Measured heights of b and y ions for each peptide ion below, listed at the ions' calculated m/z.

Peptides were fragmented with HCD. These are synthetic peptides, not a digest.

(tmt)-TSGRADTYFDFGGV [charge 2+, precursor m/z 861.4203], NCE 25
672.325  999 b10 2+
745.859  230 b11 2+
774.370  180 b12 2+
802.881  160 b13 2+
817.437  110 b6
614.812  60 b9 2+
379.198  40 y4
905.404  40 y8
541.277  30 b8 2+
232.129  20 y3
331.218  20 b1
631.372  20 b4
641.293  20 y6
1081.548  20 b8
1343.643  20 b10
175.108  10 y2
418.250  10 b2
459.746  10 b7 2+
494.225  10 y5
804.356  10 y7
918.484  10 b7
1228.616  10 b9
1391.623  10 y13

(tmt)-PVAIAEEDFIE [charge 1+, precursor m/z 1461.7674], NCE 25
1314.714  999 b10
1054.562  979 b8
1201.630  859 b9
610.413  819 b4
810.492  529 b6
681.450  509 b5
939.535  480 b7
497.328  410 b3
426.291  320 b2
1036.483  20 y9

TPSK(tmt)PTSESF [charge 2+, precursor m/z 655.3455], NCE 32
643.398  999 b4
667.293  480 y6
1111.583  300 y8
253.118  250 y2
604.822  220 y9 2+
199.108  210 b2
572.806  170 b9 2+
166.086  160 y1
529.290  160 b8 2+
1024.551  160 y7
1057.573  140 b8
841.498  80 b6
286.140  60 b3
928.530  60 b7
464.769  50 b7 2+

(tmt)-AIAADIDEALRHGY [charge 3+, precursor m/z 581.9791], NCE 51
301.207  999 b1
414.291  829 b2
485.328  769 b3
671.393  589 b5
376.162  300 y3
556.366  250 b4
182.081  120 y1
716.384  80 y6
532.263  70 y4
645.347  60 y5
845.426  50 y7
239.103  40 y2
960.453  40 y8
899.504  30 b7

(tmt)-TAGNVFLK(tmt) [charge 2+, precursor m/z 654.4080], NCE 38
376.276  999 y1
636.428  639 y3
573.319  599 b4
672.388  579 b5
331.218  549 b1
489.360  470 y2
819.456  440 b6
402.255  300 b2
932.540  290 b7
977.598  260 y7
906.561  240 y6
459.276  180 b3
735.497  130 y4
849.540  80 y5

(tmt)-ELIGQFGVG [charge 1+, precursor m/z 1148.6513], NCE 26
1073.619  999 b8
585.381  959 b3
770.461  959 b5
917.529  829 b6
974.551  549 b7
472.297  420 b2
642.402  300 b4
359.213  190 b1
790.446  70 y8
677.362  40 y7
379.198  20 y4
564.278  20 y6
507.256  10 y5

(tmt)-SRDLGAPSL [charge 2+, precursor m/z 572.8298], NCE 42
316.187  999 y3
379.722  618 b5 2+
219.134  546 y2
415.240  515 b6 2+
829.473  412 b6
758.436  391 b5
463.766  360 b7 2+
507.283  196 b8 2+
588.330  196 b3
132.102  134 y1
473.303  103 b2
351.211  93 b4 2+
387.224  51 y4
701.414  41 b4
828.457  31 y8
672.356  21 y7
557.329  10 y6
1013.558  10 b8

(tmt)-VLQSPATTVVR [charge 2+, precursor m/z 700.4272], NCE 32
329.239  999 b1
175.119  739 y1
657.413  549 b4
442.323  500 b2
570.381  490 b3
274.187  70 y2
373.256  60 y3
474.303  50 y4
575.351  50 y5
646.388  40 y6

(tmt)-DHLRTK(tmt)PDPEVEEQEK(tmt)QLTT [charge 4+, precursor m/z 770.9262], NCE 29
474.614  999 b8 3+
711.417  290 b8 2+
669.030  110 b13 3+
626.016  80 b12 3+
711.716  70 b14 3+
873.816  70 b16 3+
916.503  70 b17 3+
754.730  60 b15 3+
345.197  50 b1
549.979  40 b10 3+
583.002  40 b11 3+
824.465  40 b10 2+
221.113  30 y2
819.514  30 y5
938.520  30 b12 2+
948.556  30 y6
954.197  30 b18 3+
1659.864  30 y12
1003.041  20 b13 2+
120.066  10 y1
873.999  10 b11 2+
1076.615  10 y7

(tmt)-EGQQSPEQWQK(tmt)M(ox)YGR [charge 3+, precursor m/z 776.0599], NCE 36
759.383  999 b5
672.351  636 b4
985.479  545 b7
359.213  454 b1
544.293  454 b3
175.119  318 y1
1113.537  318 b8
395.204  227 y3
892.970  227 b11 2+
232.140  182 y2
416.234  182 b2
671.350  136 y8 2+
984.483  136 y14 2+
1076.530  136 b14 2+
784.398  91 y10 2+
1299.617  91 b9
1427.675  91 b10
542.239  45 y4
966.488  45 b12 2+

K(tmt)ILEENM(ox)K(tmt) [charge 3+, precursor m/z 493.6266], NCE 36
471.349  999 b2
376.276  619 y1
584.433  370 b3
713.476  210 b4
523.311  140 y2
637.354  110 y3
766.397  60 y4
842.518  60 b5
319.181  40 y3 2+
262.159  30 y2 2+
895.439  30 y5
357.242  20 b4 2+
956.561  20 b6

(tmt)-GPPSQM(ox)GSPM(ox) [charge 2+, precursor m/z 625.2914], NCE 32
263.106  999 y2
987.477  589 b8
696.388  190 b5
166.053  110 y1
843.423  100 b6
900.445  80 b7
568.329  60 b4
287.192  30 b1
350.138  30 y3
384.244  20 b2

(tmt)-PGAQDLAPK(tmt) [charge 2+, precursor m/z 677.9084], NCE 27
698.367  999 b5
473.328  969 y2
657.450  659 y4
882.488  659 b7
811.451  240 b6
544.366  210 y3
455.282  190 b3
583.340  160 b4
772.477  100 y5
900.535  100 y6
384.244  40 b2